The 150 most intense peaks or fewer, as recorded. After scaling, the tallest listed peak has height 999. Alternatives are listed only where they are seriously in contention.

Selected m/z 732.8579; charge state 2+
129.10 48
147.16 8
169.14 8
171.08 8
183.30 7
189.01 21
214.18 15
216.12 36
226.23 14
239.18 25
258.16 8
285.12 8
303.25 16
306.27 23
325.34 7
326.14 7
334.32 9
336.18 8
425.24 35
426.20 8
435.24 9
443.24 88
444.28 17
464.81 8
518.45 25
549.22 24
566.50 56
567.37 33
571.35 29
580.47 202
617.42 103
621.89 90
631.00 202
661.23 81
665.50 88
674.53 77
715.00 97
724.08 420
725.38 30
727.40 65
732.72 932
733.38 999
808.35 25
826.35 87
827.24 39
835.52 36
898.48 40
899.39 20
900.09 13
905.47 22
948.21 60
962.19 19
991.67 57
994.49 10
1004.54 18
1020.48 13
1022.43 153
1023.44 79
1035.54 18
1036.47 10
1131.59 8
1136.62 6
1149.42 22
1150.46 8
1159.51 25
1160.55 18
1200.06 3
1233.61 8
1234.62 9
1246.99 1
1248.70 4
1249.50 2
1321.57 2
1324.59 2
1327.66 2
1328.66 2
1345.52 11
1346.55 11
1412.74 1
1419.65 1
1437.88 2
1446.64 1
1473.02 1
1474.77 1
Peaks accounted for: {"724.08": "precursor-H2O++", "580.47": "b12++", "631.00": "b13++", "1022.43": "b11", "617.42": "y12++", "621.89": "b13-H2O++", "665.50": "b14-H2O++", "443.24": "y4", "826.35": "b9", "661.23": "y13++", "1023.44": "b11 M+1", "674.53": "b14++", "898.48": "y9", "827.24": "b9 M+1", "425.24": "y4-H2O", "725.38": "b8", "518.45": "y10++", "1159.51": "b12", "808.35": "b9-H2O", "549.22": "b6-H2O", "306.27": "y3", "905.47": "b10-H2O", "899.39": "y9 M+1", "1035.54": "y10", "1160.55": "b12 M+1", "1004.54": "b11-H2O", "444.28": "y4 M+1", "214.18": "b3-H2O", "1036.47": "y10 M+1", "994.49": "a11", "1131.59": "a12", "426.20": "y4-H2O M+1"}
Matches:
1. GSSPTHSATPVHTSV, probability 99%
PTMs: none
Elemental formula: C61H97N19O23
Calculated monoisotopic mass: 1463.7005 Da
Mass error: +0.5 ppm
Intensity explained: 43%
Bond coverage: 10 of 14
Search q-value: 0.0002
Order not fixed by the main ion series: G1-S2, P4-T5, S7-A8, P10-V11

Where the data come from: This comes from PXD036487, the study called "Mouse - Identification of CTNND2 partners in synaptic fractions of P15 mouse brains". The sample material stems from Mus musculus. The study seeks binding partners of the synaptic protein CTNND2 (delta-catenin) in developing synapses. Synaptic membrane fractions from postnatal day 15 mouse brains were immunoprecipitated with an anti-CTNND2 antibody or control rabbit IgG, and the bound proteins were identified by LC-MS/MS. Experimental condition: strain: Swiss; material: brain synaptic membrane fraction; time: postnatal day 15. Peptides were produced with trypsin as the protease. MS2 spectra: HCD, acquired on Orbitrap Fusion. Low-resolution MS/MS; allow 0.5 m/z on fragment masses.